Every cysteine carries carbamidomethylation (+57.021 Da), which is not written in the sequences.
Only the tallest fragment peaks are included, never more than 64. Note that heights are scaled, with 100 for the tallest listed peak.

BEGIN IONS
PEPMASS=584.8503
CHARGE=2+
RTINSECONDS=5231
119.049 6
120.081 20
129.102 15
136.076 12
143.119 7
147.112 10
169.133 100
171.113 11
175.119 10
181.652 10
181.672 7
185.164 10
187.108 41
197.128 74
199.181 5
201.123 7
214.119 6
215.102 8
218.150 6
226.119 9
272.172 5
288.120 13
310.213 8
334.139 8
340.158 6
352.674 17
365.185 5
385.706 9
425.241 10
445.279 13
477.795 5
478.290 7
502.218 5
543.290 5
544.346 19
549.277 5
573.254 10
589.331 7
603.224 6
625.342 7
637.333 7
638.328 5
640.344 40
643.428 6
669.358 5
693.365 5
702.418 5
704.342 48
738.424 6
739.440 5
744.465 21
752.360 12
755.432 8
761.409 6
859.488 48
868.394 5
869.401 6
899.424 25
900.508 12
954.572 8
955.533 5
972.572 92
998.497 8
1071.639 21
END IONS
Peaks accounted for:
147.11,y1 +K
218.15,y2 +A
445.28,y4 +NL
544.35,y5 +V
744.47,y7 +TV
859.49,y8 +D
972.57,y9 +I
1071.64,y10 +V
197.13,b2 +PV
310.21,b3 +I
425.24,b4 +D
129.10,y1-H2O
201.12,y2-NH3
954.57,y9-H2O
955.53,y9-NH3
169.13,a2
214.12,int. VN
Best candidate: PVIDTVVNLAK
Probability: 99%
Other possibilities: none
Modifications: none
Chemical formula: C53H93N13O16
Precursor mass error: -0.2 ppm
Explained intensity: 49%
Cleavages seen: 8 of 10
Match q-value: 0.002
Species: Mycobacterium tuberculosis
Neutral mass: 1167.686 Da
Specificity: one end was not made by the enzyme
Order taken from the database: T5-V6, N8-L9

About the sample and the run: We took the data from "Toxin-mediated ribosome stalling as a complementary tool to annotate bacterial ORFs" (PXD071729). Sample source (organism): Mycobacterium tuberculosis H37Rv. Peptides were produced with trypsin as the protease. The mass spectrometer was Orbitrap Eclipse.